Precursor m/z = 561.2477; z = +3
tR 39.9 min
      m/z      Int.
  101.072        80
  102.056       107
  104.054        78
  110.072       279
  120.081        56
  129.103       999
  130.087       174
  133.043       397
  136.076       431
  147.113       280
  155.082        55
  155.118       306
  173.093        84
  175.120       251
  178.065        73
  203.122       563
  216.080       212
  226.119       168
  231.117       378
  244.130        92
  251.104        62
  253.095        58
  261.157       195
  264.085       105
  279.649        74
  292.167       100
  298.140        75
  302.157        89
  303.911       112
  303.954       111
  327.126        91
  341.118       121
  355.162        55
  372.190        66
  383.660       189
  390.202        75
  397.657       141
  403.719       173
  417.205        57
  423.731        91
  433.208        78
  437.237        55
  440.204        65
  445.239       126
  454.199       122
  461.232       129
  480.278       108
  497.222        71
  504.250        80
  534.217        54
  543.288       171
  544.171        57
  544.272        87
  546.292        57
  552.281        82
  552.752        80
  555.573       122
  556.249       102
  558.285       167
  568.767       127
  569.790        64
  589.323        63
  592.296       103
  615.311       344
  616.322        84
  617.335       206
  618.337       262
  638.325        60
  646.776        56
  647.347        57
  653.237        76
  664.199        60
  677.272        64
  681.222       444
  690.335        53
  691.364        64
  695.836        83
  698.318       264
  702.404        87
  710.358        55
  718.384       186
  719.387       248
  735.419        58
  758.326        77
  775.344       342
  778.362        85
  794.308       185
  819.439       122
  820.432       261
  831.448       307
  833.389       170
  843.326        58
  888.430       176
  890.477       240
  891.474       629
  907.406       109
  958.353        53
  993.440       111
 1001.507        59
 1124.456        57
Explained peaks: immonium E = 102.056, immonium M = 104.054, immonium H = 110.072, y1-H2O = 129.103, y1-NH3 = 130.087, a1 = 133.043, y1 = 147.113, int(GPA) = 226.119, y4^2+ = 231.117, y2-NH3 = 244.130, y2 = 261.157, a2 = 264.085, y5^2+ = 279.649, int(PAE) = 298.140, b5^2+ = 341.118, int(GPAE) = 355.162, y3-H2O = 372.190, y3 = 390.202, b6^2+ = 397.657, b7^2+ = 454.199, y4 = 461.232, b8^2+ = 534.217, b4 = 544.171, prec-NH3^3+ = 555.573, y5 = 558.285, y10^2+ = 569.790, y6 = 615.311, y11^2+ = 638.325, b11^2+ = 646.776, b5 = 681.222, y12^2+ = 695.836, y7-NH3 = 758.326, y7 = 775.344, b6 = 794.308, y8 = 888.430, b7 = 907.406, y9 = 1001.507, b9 = 1124.456
Candidate sequences:
1. C(cam)MDHHILC(cam)GPAENK - confident, 99%
Molecular formula: C68H108N22O22S3
Error: +2.5 ppm
Explained intensity: 43%
Bond coverage: 12 of 13
Species: Mus musculus
Precursor neutral mass: 1680.721 Da
Residues whose order the peaks leave open: C1-M2

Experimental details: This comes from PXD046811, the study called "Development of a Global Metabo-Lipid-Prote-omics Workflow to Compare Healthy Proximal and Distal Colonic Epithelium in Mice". Derived from Mus musculus. Digested with trypsin. Spectra were recorded on Q Exactive HF-X using HCD fragmentation.